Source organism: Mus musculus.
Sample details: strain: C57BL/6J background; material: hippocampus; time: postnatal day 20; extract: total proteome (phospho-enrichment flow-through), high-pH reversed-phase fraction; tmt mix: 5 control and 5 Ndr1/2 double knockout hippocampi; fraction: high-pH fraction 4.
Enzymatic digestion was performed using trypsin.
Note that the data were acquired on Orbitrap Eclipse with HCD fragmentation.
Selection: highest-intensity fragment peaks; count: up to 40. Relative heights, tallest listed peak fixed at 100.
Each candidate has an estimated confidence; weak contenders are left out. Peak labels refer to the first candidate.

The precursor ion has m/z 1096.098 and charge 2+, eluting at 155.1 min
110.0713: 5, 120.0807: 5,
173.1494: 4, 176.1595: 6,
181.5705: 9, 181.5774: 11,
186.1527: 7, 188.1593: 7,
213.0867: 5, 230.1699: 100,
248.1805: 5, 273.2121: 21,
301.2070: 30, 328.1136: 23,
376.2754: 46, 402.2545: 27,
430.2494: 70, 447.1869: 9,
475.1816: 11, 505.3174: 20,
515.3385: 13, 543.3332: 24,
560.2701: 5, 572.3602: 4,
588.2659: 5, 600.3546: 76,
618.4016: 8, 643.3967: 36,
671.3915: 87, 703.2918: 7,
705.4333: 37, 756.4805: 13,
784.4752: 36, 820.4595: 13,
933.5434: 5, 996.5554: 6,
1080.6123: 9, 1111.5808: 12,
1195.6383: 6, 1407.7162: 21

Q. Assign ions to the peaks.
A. imm. F 120.0807; internal-PD 213.0867; tag ion 230.1699; a1 273.2121; b1 301.2070; internal-PDD 328.1136; y1 376.2754; a2 402.2545; b2 430.2494; internal-PDDF 475.1816; y2 505.3174; a3 515.3385; b3 543.3332; a4 572.3602; internal-PDDFI 588.2659; b4 600.3546; y3 618.4016; a5 643.3967; b5 671.3915; internal-PDDFID 703.2918; y4 705.4333; a6 756.4805; b6 784.4752; y5 820.4595; y6 933.5434; b8 996.5554; y7 1080.6123; b9 1111.5808; y8 1195.6383; y10 1407.7162

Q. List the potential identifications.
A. [+229.1629]-AELGALPDDFIDSLEK[+229.1629]
Match confidence: firm, 99%
Alternatives: none